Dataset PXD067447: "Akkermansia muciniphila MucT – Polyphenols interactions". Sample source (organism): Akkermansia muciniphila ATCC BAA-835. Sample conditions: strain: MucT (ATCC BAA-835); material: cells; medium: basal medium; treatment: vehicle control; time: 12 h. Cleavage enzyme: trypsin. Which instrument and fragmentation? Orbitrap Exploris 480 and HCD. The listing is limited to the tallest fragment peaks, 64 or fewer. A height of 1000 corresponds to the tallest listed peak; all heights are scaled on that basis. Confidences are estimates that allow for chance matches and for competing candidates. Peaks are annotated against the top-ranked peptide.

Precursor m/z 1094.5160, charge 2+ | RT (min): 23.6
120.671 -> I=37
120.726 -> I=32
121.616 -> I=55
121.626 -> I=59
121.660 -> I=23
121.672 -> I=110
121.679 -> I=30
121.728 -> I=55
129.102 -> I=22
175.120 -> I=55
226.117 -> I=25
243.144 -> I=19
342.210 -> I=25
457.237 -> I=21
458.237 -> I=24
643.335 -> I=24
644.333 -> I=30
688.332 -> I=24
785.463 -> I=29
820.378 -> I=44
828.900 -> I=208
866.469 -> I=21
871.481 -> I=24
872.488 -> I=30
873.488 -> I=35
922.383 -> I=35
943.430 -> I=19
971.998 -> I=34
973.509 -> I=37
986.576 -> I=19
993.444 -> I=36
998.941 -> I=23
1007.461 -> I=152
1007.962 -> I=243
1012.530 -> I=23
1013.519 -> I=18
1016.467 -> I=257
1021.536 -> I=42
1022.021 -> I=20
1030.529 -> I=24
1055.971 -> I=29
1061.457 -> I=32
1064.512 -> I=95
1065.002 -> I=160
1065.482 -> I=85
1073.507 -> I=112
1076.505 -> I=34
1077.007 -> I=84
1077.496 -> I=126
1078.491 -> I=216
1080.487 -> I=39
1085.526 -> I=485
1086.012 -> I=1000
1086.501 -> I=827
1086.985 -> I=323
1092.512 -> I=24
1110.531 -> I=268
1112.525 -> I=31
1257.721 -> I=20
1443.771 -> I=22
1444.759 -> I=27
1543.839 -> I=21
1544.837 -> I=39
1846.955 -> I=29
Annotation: 175.120 y1 +R; 1078.491 y8; 828.900 y13²⁺; 688.332 b6; 1110.531 b10; 1007.461 b17²⁺; 1061.457 y8-NH3; 820.378 y13-NH3²⁺; 1092.512 b10-H2O; 998.941 b17-NH3²⁺; 1085.526 parent-H2O²⁺; 1086.012 parent-NH3²⁺; 226.117 internal-PQ; 1007.962 b17²⁺ iso1
Proposed peptide: GYPVDRLHGDMPQMMRER
Chance of being right: 60%
Other contenders: nothing close